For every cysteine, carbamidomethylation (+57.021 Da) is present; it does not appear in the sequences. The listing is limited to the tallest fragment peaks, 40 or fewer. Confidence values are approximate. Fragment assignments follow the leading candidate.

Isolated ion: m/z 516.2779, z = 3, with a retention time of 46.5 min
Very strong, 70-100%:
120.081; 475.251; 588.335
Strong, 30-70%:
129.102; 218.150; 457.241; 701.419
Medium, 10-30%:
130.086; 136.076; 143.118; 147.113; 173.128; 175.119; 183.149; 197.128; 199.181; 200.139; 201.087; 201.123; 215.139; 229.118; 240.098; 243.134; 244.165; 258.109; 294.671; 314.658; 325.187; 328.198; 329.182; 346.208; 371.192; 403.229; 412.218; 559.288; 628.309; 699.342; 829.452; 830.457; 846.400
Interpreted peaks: 147.113: y1; 218.150: y2; 346.208: y3; 475.251: y4; 588.335: y5; 294.671: y5^2; 701.419: y6; 830.457: y7; 412.218: b4; 559.288: b5; 846.400: b8; 129.102: y1-H2O; 130.086: y1-NH3; 200.139: y2-H2O; 201.123: y2-NH3; 328.198: y3-H2O; 329.182: y3-NH3; 457.241: y4-H2O; 628.309: b6-H2O; 699.342: b7-H2O; 201.087: int(AE); 215.139: int(EL-CO); 240.098: int(EQ-H2O); 243.134: int(EL); 258.109: int(EQ); 325.187: int(PIN); 371.192: int(LEQ); 120.081: imm(F)
Interpretation: SPINFSAELLEQAK 0.99
PTMs: none | Calculated monoisotopic mass: 1545.8039 Da | Precursor error: +5.2 ppm | Explained intensity: 80% | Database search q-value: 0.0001 | Source protein: Cysteine--tRNA ligase (cysS, A3DH43) | Location: 298-311

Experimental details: The sample: organism: SEM1b microbial consortium (Ruminiclostridium thermocellum, Coprothermobacter proteolyticus, Methanothermobacter thermautotrophicus and others); material: cells from culture; medium: spruce cellulose medium; time: 23 h. Digestion protease: trypsin. The measurements used Q Exactive as the mass spectrometer and HCD for fragmentation.